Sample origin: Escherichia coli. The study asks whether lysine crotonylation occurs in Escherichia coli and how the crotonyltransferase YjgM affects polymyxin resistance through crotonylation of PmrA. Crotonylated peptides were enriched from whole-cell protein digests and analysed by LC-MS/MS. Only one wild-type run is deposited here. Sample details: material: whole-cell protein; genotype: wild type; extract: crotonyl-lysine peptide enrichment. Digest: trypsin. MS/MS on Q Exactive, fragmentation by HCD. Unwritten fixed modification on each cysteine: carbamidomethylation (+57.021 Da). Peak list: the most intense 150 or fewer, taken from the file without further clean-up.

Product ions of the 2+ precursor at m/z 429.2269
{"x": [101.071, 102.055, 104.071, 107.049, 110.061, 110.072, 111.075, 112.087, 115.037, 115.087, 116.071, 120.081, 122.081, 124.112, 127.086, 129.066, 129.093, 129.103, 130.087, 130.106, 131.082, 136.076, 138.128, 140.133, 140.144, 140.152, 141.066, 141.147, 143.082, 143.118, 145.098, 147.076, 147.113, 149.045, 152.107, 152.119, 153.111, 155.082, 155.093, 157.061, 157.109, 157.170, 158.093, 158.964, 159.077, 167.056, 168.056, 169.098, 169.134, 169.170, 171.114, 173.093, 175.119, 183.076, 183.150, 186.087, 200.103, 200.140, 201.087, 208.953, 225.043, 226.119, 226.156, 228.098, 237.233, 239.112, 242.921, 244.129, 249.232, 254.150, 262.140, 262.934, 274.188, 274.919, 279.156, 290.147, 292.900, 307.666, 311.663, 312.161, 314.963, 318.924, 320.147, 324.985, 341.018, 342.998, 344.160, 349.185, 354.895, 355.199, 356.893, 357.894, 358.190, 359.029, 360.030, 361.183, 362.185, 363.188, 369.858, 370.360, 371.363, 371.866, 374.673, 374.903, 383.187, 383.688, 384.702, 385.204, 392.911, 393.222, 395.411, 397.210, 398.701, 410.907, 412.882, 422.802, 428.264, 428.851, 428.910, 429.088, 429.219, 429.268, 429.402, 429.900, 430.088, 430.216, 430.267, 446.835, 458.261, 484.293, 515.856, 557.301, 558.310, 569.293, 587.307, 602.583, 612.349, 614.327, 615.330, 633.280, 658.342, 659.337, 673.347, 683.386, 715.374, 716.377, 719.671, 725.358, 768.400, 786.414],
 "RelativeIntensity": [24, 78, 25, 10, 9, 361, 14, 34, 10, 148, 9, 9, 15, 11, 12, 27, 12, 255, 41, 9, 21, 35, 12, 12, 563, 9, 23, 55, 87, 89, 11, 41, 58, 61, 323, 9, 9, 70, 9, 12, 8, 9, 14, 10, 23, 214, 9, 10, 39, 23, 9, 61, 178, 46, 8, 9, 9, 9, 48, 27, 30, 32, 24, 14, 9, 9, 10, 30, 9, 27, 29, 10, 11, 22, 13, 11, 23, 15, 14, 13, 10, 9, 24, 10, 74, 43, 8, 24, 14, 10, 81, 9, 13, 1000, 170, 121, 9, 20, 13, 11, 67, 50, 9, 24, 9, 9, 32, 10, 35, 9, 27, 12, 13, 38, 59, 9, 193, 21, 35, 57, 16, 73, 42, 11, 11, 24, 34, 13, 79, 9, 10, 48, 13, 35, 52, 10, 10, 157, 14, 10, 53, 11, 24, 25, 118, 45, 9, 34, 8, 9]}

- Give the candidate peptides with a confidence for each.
  1. AATGK[Crotonyl]ADR: 90%

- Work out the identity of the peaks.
  y1 at 175.119 | y5 at 614.327 | a2 at 115.087 | y3 at 361.183 | y6 at 715.374 | b2 at 143.082 | y4 at 557.301 | y6 M+1 at 716.377 | immonium R-NH3 at 112.087 | b3-H2O at 226.119 | y7-H2O^2 at 384.702 | b3 at 244.129 | y6-H2O^2 at 349.185 | y5^2 at 307.666 | y1-NH3 at 158.093 | y5 M+1 at 615.330 | y4^2 at 279.156 | y4 M+1 at 558.310 | y6^2 at 358.190 | y2 at 290.147 | y7-H2O^2 M+1 at 385.204 | y7 at 786.414 | y3 M+1 at 362.185 | y1-H2O at 157.109 | y3-NH3 at 344.160 | y7-H2O at 768.400

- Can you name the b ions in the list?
  b2 and b3.